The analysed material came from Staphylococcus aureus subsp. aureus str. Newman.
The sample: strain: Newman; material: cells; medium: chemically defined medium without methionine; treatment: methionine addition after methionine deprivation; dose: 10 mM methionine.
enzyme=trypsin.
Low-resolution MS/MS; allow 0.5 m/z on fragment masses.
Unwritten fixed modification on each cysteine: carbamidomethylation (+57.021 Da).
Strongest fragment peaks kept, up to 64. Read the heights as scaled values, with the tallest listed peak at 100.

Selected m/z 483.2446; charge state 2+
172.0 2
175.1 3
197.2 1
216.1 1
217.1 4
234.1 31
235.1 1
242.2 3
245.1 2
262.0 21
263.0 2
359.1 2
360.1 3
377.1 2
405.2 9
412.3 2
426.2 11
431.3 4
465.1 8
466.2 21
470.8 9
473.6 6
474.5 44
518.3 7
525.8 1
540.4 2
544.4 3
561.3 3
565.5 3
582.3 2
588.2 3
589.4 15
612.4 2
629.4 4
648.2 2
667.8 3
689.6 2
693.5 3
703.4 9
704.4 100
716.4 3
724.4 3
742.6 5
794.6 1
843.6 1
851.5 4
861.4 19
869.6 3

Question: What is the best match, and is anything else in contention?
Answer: NFDALYSK[Label:13C(6)15N(2)] (confidence 0.99)

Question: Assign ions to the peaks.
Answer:
234.1  a2
242.2  y2
245.1  b2-NH3
262.0  b2
360.1  b3-NH3
377.1  b3
405.2  y3
426.2  y7++
474.5  p-H2O++
518.3  y4
561.3  b5
589.4  y5
704.4  y6
724.4  b6
851.5  y7

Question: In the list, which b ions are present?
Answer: b2, b3, b5 and b6.

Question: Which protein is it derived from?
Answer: Glyoxalase family protein (NWMN_1416, A0A0H3K8N6), residues 82 to 89.